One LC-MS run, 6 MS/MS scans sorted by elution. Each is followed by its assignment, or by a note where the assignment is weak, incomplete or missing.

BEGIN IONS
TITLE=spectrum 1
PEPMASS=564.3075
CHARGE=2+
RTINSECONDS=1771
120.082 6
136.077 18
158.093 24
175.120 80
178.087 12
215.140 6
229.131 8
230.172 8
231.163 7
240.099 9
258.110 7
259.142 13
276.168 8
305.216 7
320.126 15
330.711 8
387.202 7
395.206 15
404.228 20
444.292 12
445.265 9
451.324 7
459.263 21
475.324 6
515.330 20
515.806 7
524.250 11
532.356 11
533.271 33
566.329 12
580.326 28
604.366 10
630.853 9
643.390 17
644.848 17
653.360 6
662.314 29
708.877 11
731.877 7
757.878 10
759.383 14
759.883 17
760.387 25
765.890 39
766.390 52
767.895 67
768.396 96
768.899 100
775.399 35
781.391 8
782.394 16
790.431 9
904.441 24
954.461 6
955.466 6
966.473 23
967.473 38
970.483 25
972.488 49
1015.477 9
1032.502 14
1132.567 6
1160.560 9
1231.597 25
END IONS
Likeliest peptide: (tmtpro)-AVEEGYR
Assignment confidence: 90%
PTMs: a TMTpro tag on the N-terminus; Monoisotopic mass: 1126.5943 Da; Observed mass: 1126.600 Da
Peak assignments: imm Y = 136.077, y1-NH3 = 158.093, y1 = 175.120, whole tag = 305.216, y3 = 395.206, b2 = 475.324, y4 = 524.250, b3 = 604.366, b5 = 790.431

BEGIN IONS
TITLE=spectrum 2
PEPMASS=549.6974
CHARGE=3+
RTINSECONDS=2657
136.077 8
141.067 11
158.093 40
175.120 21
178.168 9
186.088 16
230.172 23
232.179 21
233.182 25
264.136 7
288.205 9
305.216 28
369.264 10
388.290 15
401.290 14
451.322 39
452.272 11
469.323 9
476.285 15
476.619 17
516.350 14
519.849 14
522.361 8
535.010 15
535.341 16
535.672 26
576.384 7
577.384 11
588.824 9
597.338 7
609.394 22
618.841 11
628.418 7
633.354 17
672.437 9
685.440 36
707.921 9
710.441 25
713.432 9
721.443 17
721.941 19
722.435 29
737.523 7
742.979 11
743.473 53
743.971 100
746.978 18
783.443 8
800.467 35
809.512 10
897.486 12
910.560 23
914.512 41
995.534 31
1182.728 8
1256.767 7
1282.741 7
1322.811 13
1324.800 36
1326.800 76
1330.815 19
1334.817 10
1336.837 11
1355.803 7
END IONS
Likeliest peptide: (tmtpro)-K(tmtpro)TVTSAK(tmtpro)
Assignment confidence: 90%
PTMs: a TMTpro tag on the N-terminus, a TMTpro tag on K1 and a TMTpro tag on K7; Monoisotopic mass: 1646.0548 Da; Observed mass: 1646.070 Da
Peak assignments: whole tag = 305.216, b1(2+) = 369.264, y1 = 451.322, b3(2+) = 469.323, b4(2+) = 519.849, y2 = 522.361, y3 = 609.394, y4 = 710.441, b1 = 737.523, y5 = 809.512, y6 = 910.560

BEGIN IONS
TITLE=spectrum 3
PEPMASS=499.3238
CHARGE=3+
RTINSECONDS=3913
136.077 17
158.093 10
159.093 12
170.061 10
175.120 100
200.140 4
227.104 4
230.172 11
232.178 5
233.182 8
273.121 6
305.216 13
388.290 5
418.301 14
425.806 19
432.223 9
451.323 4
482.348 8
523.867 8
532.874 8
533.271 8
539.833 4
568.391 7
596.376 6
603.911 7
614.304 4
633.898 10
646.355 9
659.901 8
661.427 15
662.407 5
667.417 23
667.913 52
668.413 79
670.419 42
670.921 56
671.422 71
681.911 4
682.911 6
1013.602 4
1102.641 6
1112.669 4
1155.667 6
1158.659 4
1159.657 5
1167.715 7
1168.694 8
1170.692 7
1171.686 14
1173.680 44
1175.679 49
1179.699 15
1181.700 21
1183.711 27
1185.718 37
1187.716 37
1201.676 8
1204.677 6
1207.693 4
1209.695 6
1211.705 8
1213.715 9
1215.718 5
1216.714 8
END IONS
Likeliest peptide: (tmtpro)-LK(tmtpro)ITAADR
Assignment confidence: 99%
PTMs: a TMTpro tag on the N-terminus and a TMTpro tag on K2; Monoisotopic mass: 1494.9379 Da; Observed mass: 1494.950 Da
Peak assignments: y1-NH3 = 158.093, y1 = 175.120, y2-NH3 = 273.121, whole tag = 305.216, b1 = 418.301, b2(2+) = 425.806, y4 = 432.223, b3(2+) = 482.348, b4-H2O(2+) = 523.867, b4(2+) = 532.874, y5 = 533.271, y7(2+) = 539.833, b5(2+) = 568.391, b6(2+) = 603.911, y6 = 646.355, b7(2+) = 661.427

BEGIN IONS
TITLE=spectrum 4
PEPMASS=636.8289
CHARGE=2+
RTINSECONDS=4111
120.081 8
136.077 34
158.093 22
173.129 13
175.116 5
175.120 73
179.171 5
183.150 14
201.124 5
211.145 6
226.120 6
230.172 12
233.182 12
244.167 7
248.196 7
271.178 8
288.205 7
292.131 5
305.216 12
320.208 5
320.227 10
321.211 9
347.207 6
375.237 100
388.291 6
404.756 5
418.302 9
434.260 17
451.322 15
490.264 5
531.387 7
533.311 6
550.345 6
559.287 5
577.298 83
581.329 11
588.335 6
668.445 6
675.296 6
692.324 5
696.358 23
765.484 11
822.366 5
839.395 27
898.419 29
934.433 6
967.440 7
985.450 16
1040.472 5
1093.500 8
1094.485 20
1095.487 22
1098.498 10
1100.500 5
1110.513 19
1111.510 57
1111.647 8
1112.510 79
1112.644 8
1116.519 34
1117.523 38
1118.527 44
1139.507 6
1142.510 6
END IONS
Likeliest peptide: (tmtpro)-EFDSDSLR
Assignment confidence: 99%
PTMs: a TMTpro tag on the N-terminus; Monoisotopic mass: 1271.6318 Da; Observed mass: 1271.643 Da
Peak assignments: imm F = 120.081, y1-NH3 = 158.093, int. SL-CO = 173.129, y1 = 175.120, int. SL = 201.124, y2-NH3 = 271.178, y2 = 288.205, whole tag = 305.216, y3 = 375.237, b1 = 434.260, y4 = 490.264, y5-H2O = 559.287, y5 = 577.298, b2 = 581.329, y6-NH3 = 675.296, y6 = 692.324, b3 = 696.358, y7-NH3 = 822.366, y7 = 839.395, b5 = 898.419, b6-H2O = 967.440, b6 = 985.450

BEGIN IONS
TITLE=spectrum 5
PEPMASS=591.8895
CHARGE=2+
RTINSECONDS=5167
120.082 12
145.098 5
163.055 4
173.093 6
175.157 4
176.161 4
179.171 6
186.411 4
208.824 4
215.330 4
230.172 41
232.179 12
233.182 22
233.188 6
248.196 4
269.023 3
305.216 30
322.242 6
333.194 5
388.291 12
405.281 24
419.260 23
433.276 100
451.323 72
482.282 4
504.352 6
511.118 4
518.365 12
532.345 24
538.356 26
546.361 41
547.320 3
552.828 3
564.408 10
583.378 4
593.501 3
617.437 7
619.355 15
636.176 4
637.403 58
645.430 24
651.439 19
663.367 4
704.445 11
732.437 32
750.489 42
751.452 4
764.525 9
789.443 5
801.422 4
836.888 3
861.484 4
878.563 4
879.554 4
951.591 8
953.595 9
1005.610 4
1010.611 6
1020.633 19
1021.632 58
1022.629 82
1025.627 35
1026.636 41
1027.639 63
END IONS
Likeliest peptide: (tmtpro)-QLVLLHR
Assignment confidence: 65%
Observed mass: 1181.764 Da
Peak assignments: whole tag = 305.216, a1 = 405.281, b1 = 433.276, a2 = 518.365, y4 = 538.356, b2 = 546.361, parent-NH3(2+) = 583.378, a3 = 617.437, y5 = 637.403, b3 = 645.430, y6 = 750.489

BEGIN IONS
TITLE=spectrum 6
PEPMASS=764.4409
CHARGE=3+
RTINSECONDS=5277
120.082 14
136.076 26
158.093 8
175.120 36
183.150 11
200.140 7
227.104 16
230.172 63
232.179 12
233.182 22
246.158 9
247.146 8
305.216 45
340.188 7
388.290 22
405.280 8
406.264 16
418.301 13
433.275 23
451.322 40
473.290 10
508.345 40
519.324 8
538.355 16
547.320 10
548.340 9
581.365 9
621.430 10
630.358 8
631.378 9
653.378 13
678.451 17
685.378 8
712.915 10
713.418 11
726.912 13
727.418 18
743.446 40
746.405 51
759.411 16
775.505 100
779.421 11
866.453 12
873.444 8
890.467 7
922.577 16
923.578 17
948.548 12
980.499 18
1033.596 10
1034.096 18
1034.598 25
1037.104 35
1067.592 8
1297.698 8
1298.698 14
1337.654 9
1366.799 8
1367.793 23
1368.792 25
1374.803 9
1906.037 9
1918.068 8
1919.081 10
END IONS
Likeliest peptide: (tmtpro)-QNM(ox)ENK(tmtpro)FPGLGK(tmtpro)
Assignment confidence: 99%
PTMs: a TMTpro tag on the N-terminus, oxidation on M3, a TMTpro tag on K6 and a TMTpro tag on K12; Monoisotopic mass: 2290.2925 Da; Observed mass: 2290.301 Da
Peak assignments: imm F = 120.082, whole tag = 305.216, a1 = 405.280, b1 = 433.275, y1 = 451.322, y2 = 508.345, a2 = 519.324, b2 = 547.320, y3 = 621.430, b3-CH4SO = 630.358, y4 = 678.451, b6(2+) = 685.378, y5 = 775.505, b5-CH4SO = 873.444, y6 = 922.577, y6 isotope = 923.578

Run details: The sample derives from Mus musculus. Sample details: run type: fraction series; material: hippocampus; fraction: 20. Protease for the digest: trypsin. Instrument = Orbitrap Exploris 480; fragmentation = HCD.